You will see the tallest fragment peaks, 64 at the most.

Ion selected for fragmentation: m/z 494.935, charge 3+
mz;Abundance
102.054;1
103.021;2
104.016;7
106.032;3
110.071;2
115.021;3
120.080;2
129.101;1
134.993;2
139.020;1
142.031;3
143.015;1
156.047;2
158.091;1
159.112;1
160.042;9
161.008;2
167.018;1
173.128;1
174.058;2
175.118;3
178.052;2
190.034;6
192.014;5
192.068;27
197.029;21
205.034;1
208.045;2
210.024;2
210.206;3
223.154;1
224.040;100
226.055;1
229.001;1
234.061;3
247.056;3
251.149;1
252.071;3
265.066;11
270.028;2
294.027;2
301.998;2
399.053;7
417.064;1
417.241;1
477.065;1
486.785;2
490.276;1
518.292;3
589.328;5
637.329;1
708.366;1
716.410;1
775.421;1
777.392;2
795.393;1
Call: HIGLSEASVATLER [probable, 90%]
PTMs: none; Share of listed intensity explained: 9%; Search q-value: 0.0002; Residues whose order the peaks leave open: H1-I2, G3-E6, L12-E13
Peak labels: 102.054: E immonium | 110.071: H immonium | 158.091: y1-NH3 | 175.118: y1 | 223.154: a2 | 251.149: b2 | 417.241: y3 | 490.276: b5-H2O | 518.292: y4 | 589.328: y5 | 637.329: b6 | 708.366: b7 | 775.421: y7 | 777.392: b8-H2O | 795.393: b8

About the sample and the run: The peptides come from proteins digested with trypsin. Acquired on Q Exactive HF.